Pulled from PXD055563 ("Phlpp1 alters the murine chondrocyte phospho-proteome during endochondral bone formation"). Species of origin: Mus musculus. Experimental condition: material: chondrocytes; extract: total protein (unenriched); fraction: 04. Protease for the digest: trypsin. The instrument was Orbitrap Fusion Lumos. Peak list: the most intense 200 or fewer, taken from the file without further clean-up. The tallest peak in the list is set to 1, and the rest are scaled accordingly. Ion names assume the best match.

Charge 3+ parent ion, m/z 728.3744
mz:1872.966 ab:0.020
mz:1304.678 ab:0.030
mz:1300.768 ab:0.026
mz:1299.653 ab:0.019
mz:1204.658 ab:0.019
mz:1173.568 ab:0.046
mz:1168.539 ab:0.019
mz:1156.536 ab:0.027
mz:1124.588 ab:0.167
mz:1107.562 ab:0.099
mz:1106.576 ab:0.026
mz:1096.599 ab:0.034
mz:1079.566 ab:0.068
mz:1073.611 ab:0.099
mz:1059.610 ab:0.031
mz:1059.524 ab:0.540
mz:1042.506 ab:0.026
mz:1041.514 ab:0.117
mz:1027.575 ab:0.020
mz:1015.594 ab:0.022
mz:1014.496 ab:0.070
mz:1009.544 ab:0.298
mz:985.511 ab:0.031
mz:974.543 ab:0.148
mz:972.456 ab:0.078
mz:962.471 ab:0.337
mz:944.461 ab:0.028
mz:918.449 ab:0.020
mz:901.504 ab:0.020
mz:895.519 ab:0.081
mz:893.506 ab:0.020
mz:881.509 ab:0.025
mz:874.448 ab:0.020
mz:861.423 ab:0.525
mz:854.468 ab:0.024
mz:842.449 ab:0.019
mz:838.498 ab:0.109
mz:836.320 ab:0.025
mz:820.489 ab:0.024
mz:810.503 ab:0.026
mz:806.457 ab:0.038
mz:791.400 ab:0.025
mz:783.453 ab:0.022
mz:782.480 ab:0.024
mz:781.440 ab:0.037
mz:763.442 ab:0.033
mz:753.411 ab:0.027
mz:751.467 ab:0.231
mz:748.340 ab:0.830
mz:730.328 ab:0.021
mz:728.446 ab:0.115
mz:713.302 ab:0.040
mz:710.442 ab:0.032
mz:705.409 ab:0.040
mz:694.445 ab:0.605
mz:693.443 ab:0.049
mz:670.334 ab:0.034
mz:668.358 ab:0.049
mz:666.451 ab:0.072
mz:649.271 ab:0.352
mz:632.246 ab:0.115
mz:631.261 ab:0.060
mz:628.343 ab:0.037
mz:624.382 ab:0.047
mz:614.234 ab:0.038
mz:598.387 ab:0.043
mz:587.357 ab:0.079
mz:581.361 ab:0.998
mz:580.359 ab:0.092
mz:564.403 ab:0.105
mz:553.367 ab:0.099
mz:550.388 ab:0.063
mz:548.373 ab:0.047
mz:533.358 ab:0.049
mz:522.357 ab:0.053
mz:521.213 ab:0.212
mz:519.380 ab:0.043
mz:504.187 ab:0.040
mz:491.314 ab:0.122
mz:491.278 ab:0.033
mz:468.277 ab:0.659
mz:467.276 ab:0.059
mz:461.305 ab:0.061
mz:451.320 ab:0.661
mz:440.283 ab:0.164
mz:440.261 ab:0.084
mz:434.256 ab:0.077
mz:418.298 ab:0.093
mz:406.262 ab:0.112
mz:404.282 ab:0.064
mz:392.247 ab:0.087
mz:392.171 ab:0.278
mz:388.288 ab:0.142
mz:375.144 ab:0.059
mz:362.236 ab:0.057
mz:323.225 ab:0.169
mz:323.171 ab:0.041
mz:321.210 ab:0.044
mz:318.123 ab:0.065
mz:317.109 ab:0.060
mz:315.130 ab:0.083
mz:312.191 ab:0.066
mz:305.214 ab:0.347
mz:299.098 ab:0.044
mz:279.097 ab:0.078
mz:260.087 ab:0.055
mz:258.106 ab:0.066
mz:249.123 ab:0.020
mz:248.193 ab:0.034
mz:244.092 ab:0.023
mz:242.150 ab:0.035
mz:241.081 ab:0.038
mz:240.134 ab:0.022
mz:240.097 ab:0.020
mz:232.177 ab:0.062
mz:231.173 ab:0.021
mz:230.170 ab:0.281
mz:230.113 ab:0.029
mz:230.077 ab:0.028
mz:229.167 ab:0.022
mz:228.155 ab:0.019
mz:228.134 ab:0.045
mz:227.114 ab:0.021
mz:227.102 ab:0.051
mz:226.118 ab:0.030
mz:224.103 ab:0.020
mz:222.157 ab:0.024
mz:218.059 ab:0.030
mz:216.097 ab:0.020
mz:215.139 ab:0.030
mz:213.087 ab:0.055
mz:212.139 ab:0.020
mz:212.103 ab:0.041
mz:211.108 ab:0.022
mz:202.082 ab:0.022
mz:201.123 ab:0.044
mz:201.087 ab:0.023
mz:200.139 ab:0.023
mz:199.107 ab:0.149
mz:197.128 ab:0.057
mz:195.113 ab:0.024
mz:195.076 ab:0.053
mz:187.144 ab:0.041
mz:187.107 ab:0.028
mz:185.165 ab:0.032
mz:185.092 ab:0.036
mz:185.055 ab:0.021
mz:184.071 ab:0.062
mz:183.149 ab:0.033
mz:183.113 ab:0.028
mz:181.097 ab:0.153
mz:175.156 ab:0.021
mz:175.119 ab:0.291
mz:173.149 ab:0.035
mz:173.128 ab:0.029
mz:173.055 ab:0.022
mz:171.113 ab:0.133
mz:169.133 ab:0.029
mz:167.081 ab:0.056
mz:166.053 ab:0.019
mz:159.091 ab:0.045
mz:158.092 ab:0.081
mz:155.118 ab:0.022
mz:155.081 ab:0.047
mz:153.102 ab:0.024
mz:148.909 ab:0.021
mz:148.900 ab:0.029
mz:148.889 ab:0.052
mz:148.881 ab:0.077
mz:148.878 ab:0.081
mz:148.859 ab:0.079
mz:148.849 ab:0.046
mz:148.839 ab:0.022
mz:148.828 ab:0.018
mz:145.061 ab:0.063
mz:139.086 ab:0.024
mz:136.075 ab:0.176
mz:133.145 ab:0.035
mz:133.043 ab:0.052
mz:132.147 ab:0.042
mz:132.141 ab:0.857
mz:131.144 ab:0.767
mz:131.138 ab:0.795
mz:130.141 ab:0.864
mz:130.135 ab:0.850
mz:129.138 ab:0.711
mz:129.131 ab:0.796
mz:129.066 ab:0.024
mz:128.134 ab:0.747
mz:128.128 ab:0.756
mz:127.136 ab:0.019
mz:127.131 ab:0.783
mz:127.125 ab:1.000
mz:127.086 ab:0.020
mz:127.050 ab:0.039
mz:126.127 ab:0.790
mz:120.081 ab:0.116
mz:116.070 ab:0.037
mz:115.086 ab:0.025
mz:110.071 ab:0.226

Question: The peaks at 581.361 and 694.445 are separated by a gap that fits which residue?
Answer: The two peaks differ by 113.084; this matches leucine or isoleucine (L/I), residue mass 113.084.

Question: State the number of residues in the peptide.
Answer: Residues: 17.

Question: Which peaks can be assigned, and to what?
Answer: y1 +R (175.119), y3 +GC(cam) (392.171), y4 +E (521.213), y5 +Q (649.271), y6 +V (748.340), y7 +I (861.423), y8 +T (962.471), y9 +P (1059.524), y10 +N (1173.568), b1 +(tmtpro)-Y (468.277), b2 +L (581.361), b3 +I (694.445), b4 +G (751.467), b5 +S (838.498), b6 +G (895.519), b8 +DN (1124.588), y1-NH3 (158.092), y2-NH3 (318.123), y3-NH3 (375.144), y4-NH3 (504.187), y5-H2O (631.261), y5-NH3 (632.246), y6-H2O (730.328), y8-H2O (944.461), y9-H2O (1041.514), y10-NH3 (1156.536), b5-H2O (820.489), b8-H2O (1106.576), b8-NH3 (1107.562), b10-H2O (1304.678), a1 (440.283), a2 (553.367), a3 (666.451), a5 (810.503), a8 (1096.599), internal GS-H2O (127.050), internal GS (145.061), internal IG (171.113), internal GD (173.055), internal PT-H2O (181.097), internal GSG-H2O (184.071), internal TI-CO (187.144), internal TI-H2O (197.128), internal PT (199.107), internal VQ-CO (200.139), internal GSG (202.082), internal NP (212.103), internal TI (215.139), internal GC(cam) (218.059), internal VQ (228.134), internal DN (230.077), internal QE-CO (230.113), internal QE-H2O (240.097), internal QE (258.106), internal SGD (260.087), internal PTI (312.191), internal QEG (315.130), internal GSGD (317.109), internal PTIVQE (668.358), immonium C(cam) (133.043), immonium Y (136.075), cleaved tag (305.214), reporter (126.127), reporter (127.125), reporter (127.131), reporter (127.136), reporter (128.128), reporter (128.134), reporter (129.131), reporter (129.138), reporter (130.135), reporter (130.141), reporter (131.138), reporter (131.144), reporter (132.141), reporter (132.147), reporter (133.145)

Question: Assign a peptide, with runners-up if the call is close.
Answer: (tmtpro)-YLIGSGDNPTIVQEGC(cam)R [99%]

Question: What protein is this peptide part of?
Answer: Ankyrin repeat and LEM domain-containing protein 2 (Ankle2, Q6P1H6), residues 343 to 359.

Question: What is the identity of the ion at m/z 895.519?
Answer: m/z 895.519 is b6: the first 6 residues (YLIGSG), charge 1+.

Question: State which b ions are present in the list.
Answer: b1, b2, b3, b4, b5, b6 and b8.